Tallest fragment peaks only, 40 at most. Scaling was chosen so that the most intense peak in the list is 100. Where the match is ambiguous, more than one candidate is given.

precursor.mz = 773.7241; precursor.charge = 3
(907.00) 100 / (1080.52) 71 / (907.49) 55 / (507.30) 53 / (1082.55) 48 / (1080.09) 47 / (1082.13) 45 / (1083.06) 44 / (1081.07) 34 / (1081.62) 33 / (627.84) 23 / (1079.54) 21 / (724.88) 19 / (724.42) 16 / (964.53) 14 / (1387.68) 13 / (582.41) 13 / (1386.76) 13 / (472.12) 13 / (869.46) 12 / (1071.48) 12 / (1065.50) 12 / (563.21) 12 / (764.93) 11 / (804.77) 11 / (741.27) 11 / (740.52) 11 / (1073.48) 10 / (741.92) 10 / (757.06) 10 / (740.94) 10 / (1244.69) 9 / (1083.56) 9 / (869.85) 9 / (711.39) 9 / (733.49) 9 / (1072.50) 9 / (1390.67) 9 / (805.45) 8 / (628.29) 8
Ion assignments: y(2) +MK(tmtpro) = 582.41, y(3) +E = 711.39, y(7)++ = 627.84, y(13)++ = 907.00, y(14)++ +N(deam) = 964.53, b(2) +(tmtpro)-SN(deam) = 507.30, b(8) = 1065.50, b(11)++ +ERE = 740.52, b(12)++ +E = 804.77, b(13)++ or y(12)-H2O++ = 869.46
Call: (tmtpro)-SN(deam)GALSTEEREEEMK(tmtpro)
Confidence: 0.95
Alternatives: none
Modifications: a TMTpro tag on the N-terminus, deamidation on N2 and a TMTpro tag on K15
Theoretical neutral mass: 2318.1557 Da
Precursor mass error: -2.3 ppm
Intensity explained: 29%
Bond coverage: 6 of 14
From protein: ELKS/Rab6-interacting/CAST family member 1 (ERC1, Q8IUD2)
Position in protein: 410-424
Precursor neutral mass: 2318.150 Da
Residues whose order the peaks leave open: G3-E8, E9-E11, M14-K15

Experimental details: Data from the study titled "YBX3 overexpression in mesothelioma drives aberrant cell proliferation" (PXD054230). Origin (species): Homo sapiens. Enzyme used for proteolysis: trypsin. Fragmentation was carried out by CID, with Orbitrap Fusion Lumos as the instrument. The fragment scans are low resolution (about ±0.5 m/z).